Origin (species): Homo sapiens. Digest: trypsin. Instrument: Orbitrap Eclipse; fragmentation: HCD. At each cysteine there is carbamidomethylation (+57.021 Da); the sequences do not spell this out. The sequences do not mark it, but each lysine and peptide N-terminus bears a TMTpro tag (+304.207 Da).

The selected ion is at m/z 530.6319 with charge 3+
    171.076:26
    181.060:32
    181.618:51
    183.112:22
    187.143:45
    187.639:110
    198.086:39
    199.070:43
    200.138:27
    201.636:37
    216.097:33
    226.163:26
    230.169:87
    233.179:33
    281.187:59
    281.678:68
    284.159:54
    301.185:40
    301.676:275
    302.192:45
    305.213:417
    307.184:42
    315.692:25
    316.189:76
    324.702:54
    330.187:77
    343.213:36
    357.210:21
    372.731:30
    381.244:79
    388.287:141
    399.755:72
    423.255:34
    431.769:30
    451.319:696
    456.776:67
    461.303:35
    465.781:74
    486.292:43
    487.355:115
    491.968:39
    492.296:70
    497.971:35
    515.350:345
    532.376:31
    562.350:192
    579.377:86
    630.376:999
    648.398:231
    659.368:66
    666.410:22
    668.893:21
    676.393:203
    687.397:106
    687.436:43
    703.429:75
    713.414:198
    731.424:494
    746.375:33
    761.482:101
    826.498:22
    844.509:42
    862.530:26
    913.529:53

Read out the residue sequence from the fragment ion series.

Precursor neutral mass is 1588.874 Da (m/z 530.6319, charge state 3+).

y ladder from the C-terminus, baseline water + proton = 19.018:
y1 451.319: +432.301 = K(+304.21)
y2 579.377: +128.058 = Q
y3 746.375: +166.998 = S(+79.97)
Final y -> MH+: 843.51 = unidentified residues

b ladder from the N-terminus, baseline proton = 1.007:
b2 515.350: +514.343 = a gap that fits L/I + P, after taking off the terminal +304.21 (order open)
b3 630.376: +115.026 = D
b4 731.424: +101.048 = T
b5 844.509: +113.085 = L/I
From: last b ion; to: whole peptide (MH+ - H2O); difference: 727.36 = unidentified residues

Together the steps give <gap 514.343>DTLS[Phospho]QK, with each open stretch written as its mass. L = Leu or Ile.

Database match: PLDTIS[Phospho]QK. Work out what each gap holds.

- [TMTpro]-PL: calculated 514.344, observed 514.343
The peptide's calculated mass is 1588.872 Da.

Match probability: 0.99
Fragment annotation:
mz,ion
226.163,y1^2
281.678,y2-17^2
305.213,tag ion
324.702,y3-98^2
381.244,y4-98^2
431.769,y5-98^2
451.319,y1
487.355,a2
497.971,p-98^3
515.350,b2
562.350,y2-17
579.377,y2
630.376,b3
648.398,y3-98
703.429,a4
713.414,b4-18
731.424,b4
746.375,y3
761.482,y4-98
826.498,b5-18
844.509,b5
862.530,y5-98
913.529,b6-98